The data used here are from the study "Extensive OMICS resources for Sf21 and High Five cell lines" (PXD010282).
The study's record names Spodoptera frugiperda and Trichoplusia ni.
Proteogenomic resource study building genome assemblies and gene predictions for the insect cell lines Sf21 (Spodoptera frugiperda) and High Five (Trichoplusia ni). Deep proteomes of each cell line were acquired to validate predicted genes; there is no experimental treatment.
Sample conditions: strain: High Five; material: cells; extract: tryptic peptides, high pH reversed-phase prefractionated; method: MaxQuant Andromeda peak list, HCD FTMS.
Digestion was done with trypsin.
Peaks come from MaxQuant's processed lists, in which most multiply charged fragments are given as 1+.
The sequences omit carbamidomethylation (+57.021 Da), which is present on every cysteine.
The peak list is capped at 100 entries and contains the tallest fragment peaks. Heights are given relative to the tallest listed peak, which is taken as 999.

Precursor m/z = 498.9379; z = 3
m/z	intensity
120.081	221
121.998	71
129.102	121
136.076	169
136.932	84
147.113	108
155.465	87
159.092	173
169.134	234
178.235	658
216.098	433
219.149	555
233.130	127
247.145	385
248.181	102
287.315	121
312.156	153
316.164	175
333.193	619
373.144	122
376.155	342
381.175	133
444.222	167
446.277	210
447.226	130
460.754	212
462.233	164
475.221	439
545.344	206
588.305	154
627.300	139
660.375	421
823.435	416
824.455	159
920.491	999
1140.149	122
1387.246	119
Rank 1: VFSQLPYDVLWK (confidence 75%) or VFSQLPYDVIWK (confidence 25%)
The sequence fits with Ile and with Leu.
Neutral mass: 1493.792 Da
Matched peaks, taking the likeliest candidate: y1 147.113; y2 333.193; y3 446.277; y4 545.344; y5 660.375; y6 823.435; y7 920.491; y7²⁺ 460.754; b2 247.145; b4 462.233; y1-H2O 129.102; b3-H2O 316.164; b4-H2O 444.222; a2 219.149; int(SQ) 216.098; int(PYDV) 475.221; int(PYDVL) 588.305; F immonium 120.081; Y immonium 136.076; W immonium 159.092